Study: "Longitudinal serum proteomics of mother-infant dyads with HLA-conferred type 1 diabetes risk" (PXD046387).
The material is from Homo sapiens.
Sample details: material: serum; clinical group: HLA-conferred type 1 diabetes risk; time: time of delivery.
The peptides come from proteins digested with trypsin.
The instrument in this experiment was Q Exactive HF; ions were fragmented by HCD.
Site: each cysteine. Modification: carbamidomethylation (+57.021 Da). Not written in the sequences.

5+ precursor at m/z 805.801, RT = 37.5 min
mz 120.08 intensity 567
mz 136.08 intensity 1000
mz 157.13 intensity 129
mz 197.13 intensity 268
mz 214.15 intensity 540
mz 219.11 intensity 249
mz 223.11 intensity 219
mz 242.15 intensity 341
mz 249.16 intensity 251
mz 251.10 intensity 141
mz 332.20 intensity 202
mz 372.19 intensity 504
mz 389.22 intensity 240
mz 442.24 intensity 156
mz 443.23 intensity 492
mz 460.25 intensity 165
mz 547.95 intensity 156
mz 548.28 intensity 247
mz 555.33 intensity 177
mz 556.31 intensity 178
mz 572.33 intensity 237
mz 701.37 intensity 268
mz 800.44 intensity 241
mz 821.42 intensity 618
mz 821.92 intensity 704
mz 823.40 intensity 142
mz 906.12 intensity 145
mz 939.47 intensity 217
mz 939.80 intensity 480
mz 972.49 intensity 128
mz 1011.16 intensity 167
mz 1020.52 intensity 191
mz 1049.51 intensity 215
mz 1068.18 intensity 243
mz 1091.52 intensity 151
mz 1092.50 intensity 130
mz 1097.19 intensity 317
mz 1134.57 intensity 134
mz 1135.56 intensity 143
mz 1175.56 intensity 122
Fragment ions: 572.33 (y4); 701.37 (y5 +E); 800.44 (y6 +V); 1020.52 (y8 +GY); 1135.56 (y9 +N[Deamidated]); 821.92 (y14²⁺); 548.28 (y14³⁺); 906.12 (y23³⁺); 939.80 (y24³⁺ +T); 1011.16 (y26³⁺ +DV); 1068.18 (y28³⁺ +GN); 1097.19 (y29³⁺ +S); 242.15 (b2 +QL); 389.22 (b3 +F); 460.25 (b4 +A); 1134.57 (y19-H2O²⁺); 372.19 (b3-NH3); 442.24 (b4-H2O); 443.23 (b4-NH3); 555.33 (b5-H2O); 556.31 (b5-NH3); 1091.52 (b10-H2O); 1092.50 (b10-NH3); 214.15 (a2); 219.11 (int FA); 223.11 (int YS-CO); 251.10 (int YS); 332.20 (int LFA); 120.08 (immonium F); 136.08 (immonium Y)
Assignment: QLFALYSGNDVTDISDDRFPKPPEIAN[Deamidated]GYVEHLFR
Confidence in the match: 25%
Not ruled out: QLFALYSGN[Deamidated]DVTDISDDRFPKPPEIANGYVEHLFR (confidence 10%)
These differ only in where the modification sits.